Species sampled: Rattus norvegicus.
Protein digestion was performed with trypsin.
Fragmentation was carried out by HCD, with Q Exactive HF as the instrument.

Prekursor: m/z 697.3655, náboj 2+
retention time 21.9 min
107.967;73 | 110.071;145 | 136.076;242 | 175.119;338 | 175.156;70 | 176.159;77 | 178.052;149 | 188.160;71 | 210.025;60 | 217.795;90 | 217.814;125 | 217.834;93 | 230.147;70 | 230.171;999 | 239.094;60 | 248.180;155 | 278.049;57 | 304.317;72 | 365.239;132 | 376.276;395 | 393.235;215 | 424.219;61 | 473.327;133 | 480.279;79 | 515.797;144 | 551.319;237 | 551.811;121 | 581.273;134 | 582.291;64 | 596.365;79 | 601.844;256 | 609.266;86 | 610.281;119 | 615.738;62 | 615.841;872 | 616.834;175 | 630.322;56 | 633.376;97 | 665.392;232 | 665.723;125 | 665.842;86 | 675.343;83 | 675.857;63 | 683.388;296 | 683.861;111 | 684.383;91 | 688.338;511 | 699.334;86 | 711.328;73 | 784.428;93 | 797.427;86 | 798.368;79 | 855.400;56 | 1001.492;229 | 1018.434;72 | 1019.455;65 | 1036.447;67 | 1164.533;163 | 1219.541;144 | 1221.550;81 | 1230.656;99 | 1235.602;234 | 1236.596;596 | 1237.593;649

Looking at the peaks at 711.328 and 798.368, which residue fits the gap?
The distance between the peaks is 87.040, which fits the residue mass of serine (S), 87.032.

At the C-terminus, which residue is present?
K, lysine.

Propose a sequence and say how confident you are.
* [TMT6plex]-YGC[Carbamidomethyl]TSGYK[TMT6plex] [very high, 99%]

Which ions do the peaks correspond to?
* 136.076 = imm Y
* 230.171 = intact tag
* 365.239 = a1
* 376.276 = y1
* 393.235 = b1
* 582.291 = a3
* 596.365 = y3
* 610.281 = b3
* 665.392 = y4-H2O
* 683.388 = y4
* 711.328 = b4
* 784.428 = y5
* 798.368 = b5
* 855.400 = b6
* 1001.492 = y7
* 1018.434 = b7

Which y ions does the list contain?
y1, y3, y4, y5 and y7.

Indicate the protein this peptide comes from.
Coagulation factor XIII B chain (F13b, B1H260), residues 116 to 123.